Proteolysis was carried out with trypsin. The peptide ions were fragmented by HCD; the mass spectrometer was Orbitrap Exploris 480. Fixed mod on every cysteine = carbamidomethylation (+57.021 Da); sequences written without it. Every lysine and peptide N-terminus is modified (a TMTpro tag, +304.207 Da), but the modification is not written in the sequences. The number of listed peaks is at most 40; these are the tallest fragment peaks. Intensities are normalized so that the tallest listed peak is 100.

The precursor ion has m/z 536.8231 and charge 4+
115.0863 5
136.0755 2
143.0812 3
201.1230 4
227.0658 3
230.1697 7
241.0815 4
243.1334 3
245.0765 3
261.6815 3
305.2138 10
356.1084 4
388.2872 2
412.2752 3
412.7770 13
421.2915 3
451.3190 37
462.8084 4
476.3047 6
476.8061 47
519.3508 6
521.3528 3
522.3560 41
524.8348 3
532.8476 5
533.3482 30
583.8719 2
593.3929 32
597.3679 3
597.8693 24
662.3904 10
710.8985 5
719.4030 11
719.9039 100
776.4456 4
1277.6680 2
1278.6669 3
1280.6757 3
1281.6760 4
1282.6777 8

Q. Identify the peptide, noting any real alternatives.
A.
1) SKQLEEDIAAK (prob. 0.99)

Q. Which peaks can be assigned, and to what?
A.
internal AA-CO 115.09
internal AA 143.08
internal ED-H2O 227.07
internal LE 243.13
internal ED 245.08
y2++ 261.68
cleaved tag 305.21
b2++ 412.78
y1 451.32
b3++ 476.81
y2 522.36
b4-NH3++ 524.83
b4++ 533.35
y3 593.39
b5++ 597.87
b6++ 662.39
b7-H2O++ 710.90
b7++ 719.90
b8++ 776.45

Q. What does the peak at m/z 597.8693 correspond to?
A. m/z 597.8693 is identified as b5++, representing the first 5 residues (SKQLE), charge 2+.

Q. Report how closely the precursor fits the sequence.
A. A theoretical m/z of 536.8240 puts the error at -1.7 ppm.

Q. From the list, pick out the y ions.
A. y1, y2 and y3.